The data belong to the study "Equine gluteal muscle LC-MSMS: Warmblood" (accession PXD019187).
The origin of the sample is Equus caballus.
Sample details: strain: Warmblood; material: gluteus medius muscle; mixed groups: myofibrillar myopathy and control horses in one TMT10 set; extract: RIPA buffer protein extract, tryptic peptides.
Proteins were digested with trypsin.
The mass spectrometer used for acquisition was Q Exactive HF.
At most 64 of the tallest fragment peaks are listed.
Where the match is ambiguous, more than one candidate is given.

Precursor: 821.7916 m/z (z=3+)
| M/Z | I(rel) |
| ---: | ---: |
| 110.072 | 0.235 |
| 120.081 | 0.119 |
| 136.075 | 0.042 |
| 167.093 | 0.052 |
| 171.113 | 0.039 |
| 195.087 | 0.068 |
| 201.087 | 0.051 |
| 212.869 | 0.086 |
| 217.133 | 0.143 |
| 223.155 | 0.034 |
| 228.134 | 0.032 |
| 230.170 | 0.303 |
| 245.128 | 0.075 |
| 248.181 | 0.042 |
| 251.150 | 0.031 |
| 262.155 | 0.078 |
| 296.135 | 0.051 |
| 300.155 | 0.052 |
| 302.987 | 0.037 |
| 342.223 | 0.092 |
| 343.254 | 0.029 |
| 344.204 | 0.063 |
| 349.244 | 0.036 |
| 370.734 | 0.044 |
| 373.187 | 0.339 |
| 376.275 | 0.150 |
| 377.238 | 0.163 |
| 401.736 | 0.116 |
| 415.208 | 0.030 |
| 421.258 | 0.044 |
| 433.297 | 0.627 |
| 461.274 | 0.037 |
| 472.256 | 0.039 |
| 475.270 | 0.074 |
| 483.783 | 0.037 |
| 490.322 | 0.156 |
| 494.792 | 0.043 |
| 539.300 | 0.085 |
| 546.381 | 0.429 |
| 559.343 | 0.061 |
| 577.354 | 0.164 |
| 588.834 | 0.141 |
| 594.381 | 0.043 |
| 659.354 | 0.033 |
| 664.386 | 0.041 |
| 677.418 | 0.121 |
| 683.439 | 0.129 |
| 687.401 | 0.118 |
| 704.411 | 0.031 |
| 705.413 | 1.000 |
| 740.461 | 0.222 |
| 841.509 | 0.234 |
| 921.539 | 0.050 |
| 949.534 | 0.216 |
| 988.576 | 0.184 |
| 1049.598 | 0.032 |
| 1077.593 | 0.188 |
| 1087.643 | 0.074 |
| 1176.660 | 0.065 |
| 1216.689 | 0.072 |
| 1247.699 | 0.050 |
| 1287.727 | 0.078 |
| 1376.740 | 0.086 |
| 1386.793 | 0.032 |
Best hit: [TMT6plex]-FLSQPFQVAEVFTGHLGK[TMT6plex]
Confidence: secure
PTMs: a TMT 6/10/11-plex tag on the N-terminus and a TMT 6/10/11-plex tag on K18
Chemical formula: C111[13C]8H181N25[15N]2O29
Theoretical neutral mass: 2462.3728 Da
Precursor mass error: -8.0 ppm
Backbone bonds with an ion: 16 of 17
Fragment assignments: imm(H) = 110.072, imm(F) = 120.081, GH-28 internal = 167.093, VA internal = 171.113, GH internal = 195.087, AE internal = 201.087, PF-28 internal = 217.133, HL-28 internal = 223.155, QV internal = 228.134, tag ion = 230.170, PF internal = 245.128, HL internal = 251.150, TGH internal = 296.135, VAE internal = 300.155, y4^2 = 342.223, a1 = 349.244, y5^2 = 370.734, QPF internal = 373.187, y1 = 376.275, b1 = 377.238, y6^2 = 421.258, y2 = 433.297, PFQV internal = 472.256, b2 = 490.322, y7^2 = 494.792, y3 = 546.381, b3-18 = 559.343, b3 = 577.354, a4 = 677.418, y4 = 683.439, b4-18 = 687.401, b4 = 705.413, y5 = 740.461, y6 = 841.509, a6 = 921.539, b6 = 949.534, y7 = 988.576, a7 = 1049.598, b7 = 1077.593, y8 = 1087.643, b8 = 1176.660, y9 = 1216.689, b9 = 1247.699, y10 = 1287.727, b10 = 1376.740, y11 = 1386.793